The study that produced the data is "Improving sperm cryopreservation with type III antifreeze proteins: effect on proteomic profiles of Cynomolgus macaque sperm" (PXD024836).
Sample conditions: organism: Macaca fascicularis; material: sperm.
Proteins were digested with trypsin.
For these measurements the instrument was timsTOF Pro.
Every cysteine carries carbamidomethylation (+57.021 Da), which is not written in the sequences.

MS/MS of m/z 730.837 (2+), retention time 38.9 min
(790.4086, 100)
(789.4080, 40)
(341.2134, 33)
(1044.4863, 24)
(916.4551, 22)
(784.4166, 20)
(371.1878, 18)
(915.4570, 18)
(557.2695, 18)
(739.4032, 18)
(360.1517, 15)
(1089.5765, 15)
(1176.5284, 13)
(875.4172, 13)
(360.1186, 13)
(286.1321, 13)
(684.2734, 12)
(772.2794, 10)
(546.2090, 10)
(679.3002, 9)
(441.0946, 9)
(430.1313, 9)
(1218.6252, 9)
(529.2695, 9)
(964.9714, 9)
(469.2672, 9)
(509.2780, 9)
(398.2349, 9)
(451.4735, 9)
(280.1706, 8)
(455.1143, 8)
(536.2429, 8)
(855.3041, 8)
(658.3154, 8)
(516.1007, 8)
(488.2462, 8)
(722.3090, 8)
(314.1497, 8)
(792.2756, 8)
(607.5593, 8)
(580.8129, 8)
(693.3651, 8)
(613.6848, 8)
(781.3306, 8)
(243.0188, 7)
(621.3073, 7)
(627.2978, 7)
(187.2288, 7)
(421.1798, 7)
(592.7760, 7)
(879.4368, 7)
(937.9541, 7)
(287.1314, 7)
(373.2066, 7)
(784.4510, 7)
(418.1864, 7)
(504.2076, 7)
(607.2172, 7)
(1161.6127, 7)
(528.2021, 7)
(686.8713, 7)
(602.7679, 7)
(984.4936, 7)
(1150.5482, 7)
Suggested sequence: DAVMEMN(deam)SIQPPK [80%]
Measured neutral mass: 1459.659 Da
Fragment annotation: [(341.2134, "y_3+"), (469.2672, "y_4+"), (784.4166, "y_7+"), (915.4570, "y_8+"), (1044.4863, "y_9+"), (286.1321, "b_3+"), (546.2090, "b_5+"), (792.2756, "b_7+"), (528.2021, "b_5-H2O+"), (722.3090, "precursor-NH3++")]